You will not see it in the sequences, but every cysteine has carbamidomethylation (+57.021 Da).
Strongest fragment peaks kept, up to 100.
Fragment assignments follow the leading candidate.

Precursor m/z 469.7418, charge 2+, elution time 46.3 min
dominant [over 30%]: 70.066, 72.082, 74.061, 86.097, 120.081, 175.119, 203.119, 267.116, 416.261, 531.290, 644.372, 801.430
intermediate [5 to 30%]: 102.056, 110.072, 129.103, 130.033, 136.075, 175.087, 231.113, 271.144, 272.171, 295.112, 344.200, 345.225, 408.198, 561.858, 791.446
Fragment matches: 175.12 y1 +R, 345.23 y3 +GI, 416.26 y4 +A, 531.29 y5 +D, 644.37 y6 +L, 791.45 y7 +F, 295.11 b2 +M(ox)F, 408.20 b3 +L, 231.11 b2-64, 344.20 b3-64, 267.12 a2, 86.10 imm. L/I, 120.08 imm. F
Best hit: M(ox)FLDAGIR [0.99]
Modifications: oxidation on M1 | Calculated mass: 937.4691 Da | Backbone bonds with an ion: 6 of 7 | From protein: UDP-N-acetylmuramate--L-alanine ligase (murC, A0AAD3X627) | Location: 33-40 | Observed mass: 937.469 Da

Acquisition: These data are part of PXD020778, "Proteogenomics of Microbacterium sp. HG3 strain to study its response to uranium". In terms of species, the sample is from Microbacterium sp. Conditions of this sample: strain: HG3. Protease used: trypsin. For these measurements the instrument was Q Exactive HF.